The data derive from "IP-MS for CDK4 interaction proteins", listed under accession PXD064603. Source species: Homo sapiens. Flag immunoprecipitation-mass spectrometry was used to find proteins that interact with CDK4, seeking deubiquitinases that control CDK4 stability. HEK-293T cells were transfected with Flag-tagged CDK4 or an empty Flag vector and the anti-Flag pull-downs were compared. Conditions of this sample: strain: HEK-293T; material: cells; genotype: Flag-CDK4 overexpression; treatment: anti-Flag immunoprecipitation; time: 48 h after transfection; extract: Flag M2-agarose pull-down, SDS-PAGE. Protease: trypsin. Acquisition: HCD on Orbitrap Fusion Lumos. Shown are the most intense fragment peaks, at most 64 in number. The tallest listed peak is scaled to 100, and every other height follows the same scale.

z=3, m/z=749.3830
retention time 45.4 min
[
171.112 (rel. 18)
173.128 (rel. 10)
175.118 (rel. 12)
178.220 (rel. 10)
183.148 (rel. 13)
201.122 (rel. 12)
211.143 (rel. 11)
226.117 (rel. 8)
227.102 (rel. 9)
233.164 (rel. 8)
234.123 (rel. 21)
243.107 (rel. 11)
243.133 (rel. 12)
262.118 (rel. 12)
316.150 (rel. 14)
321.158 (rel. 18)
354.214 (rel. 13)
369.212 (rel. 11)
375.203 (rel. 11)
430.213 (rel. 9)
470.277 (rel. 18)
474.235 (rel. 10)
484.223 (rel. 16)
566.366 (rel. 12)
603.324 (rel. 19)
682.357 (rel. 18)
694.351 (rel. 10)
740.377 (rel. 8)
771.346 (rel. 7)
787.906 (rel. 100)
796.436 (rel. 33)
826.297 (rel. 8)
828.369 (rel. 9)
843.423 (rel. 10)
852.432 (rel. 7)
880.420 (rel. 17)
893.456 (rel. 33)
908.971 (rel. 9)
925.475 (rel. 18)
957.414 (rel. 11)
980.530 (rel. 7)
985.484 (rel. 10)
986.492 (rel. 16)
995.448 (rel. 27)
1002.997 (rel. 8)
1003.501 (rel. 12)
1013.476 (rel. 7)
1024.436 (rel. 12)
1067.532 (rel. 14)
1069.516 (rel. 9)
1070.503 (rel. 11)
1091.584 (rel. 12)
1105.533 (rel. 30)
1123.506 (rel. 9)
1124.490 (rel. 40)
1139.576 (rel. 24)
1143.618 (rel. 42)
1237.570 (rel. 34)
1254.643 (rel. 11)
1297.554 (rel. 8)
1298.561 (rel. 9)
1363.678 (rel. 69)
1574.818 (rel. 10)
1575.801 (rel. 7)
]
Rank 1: LGAGMLEPPFKPDPQAIYC(+71.04)K (prob. 0.40); or another sequence or form (prob. 0.60)
Observed mass: 2245.127 Da
Fragment annotation:
ion	m/z
y13++	787.906
y11-NH3	1363.678
y7	893.456
y9	1105.533
internal PPFKPD	682.357
y2	321.158
internal PPFK	470.277
b2	171.112
y3	484.223
y17++ 13C	1003.501
y13	1574.818
y14-H2O++	843.423
b5	430.213
y15++	908.971
y17++	1002.997
y14++	852.432